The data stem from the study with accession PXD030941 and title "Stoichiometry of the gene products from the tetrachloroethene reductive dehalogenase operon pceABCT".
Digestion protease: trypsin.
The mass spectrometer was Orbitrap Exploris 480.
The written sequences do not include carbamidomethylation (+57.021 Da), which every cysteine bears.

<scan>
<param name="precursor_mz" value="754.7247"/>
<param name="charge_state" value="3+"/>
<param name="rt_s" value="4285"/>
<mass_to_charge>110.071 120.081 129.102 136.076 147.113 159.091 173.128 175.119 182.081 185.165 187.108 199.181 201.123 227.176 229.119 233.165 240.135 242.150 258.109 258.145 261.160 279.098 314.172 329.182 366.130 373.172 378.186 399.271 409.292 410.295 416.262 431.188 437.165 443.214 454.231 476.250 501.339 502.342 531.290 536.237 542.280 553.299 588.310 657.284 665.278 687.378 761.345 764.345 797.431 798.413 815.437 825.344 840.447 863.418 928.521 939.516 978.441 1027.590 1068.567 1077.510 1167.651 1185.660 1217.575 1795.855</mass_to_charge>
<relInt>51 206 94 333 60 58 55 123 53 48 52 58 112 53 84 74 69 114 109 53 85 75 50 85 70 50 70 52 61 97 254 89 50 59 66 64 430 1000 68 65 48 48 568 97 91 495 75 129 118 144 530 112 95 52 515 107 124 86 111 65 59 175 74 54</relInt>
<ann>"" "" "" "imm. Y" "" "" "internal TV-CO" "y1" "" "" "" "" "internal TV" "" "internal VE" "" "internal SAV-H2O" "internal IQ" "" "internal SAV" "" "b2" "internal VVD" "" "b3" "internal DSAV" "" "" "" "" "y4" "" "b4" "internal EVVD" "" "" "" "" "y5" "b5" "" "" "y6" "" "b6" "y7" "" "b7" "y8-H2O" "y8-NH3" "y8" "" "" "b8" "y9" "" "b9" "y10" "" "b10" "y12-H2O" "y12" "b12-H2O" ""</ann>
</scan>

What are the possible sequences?
1. YDSAVEVVDVGTVIQVGDGIAR: near certain, 99%